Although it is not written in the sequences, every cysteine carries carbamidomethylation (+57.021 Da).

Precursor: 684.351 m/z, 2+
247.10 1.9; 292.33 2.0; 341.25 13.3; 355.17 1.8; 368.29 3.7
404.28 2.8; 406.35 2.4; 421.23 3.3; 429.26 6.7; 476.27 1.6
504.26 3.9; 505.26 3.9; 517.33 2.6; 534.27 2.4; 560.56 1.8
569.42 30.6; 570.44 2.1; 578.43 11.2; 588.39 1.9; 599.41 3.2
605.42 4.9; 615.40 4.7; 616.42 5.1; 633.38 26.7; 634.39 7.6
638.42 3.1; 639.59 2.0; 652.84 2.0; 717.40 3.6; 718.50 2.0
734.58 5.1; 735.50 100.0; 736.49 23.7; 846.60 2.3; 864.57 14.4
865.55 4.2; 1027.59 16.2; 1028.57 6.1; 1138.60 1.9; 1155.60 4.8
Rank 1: LVQYEPPQEEK[+8.0142]
Estimated confidence: confident, 99%
Competing matches: -
Modifications: a heavy SILAC label on K11
Molecular formula: C55[13C]6H94N12[15N]2O21
Calculated monoisotopic mass: 1366.6860 Da
Cleavages seen: 5 of 10
Protein's organism: Mus musculus
Precursor neutral mass: 1366.687 Da
Marked peaks: [(341.25, "b3"), (368.29, "y6++"), (504.26, "b4"), (569.42, "y9-H2O++"), (578.43, "y9++"), (605.42, "a5"), (615.40, "b5-H2O"), (616.42, "b5-NH3"), (633.38, "b5"), (634.39, "b5 iso1"), (638.42, "y5"), (717.40, "y6-H2O"), (735.50, "y6"), (736.49, "y6 iso1"), (846.60, "y7-H2O"), (864.57, "y7"), (865.55, "y7 iso1"), (1027.59, "y8"), (1028.57, "y8 iso1"), (1138.60, "y9-NH3"), (1155.60, "y9")]

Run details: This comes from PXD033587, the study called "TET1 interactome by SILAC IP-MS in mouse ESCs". Material from Mus musculus was analysed. The sample: material: embryonic stem cells; silac mix: empty vector IP (light) vs Tet1 FLAG IP (heavy). For digestion, trypsin was used. Peptides were fragmented with CID and the spectra were recorded on LTQ Orbitrap Velos. Low-resolution MS/MS; allow 0.5 m/z on fragment masses.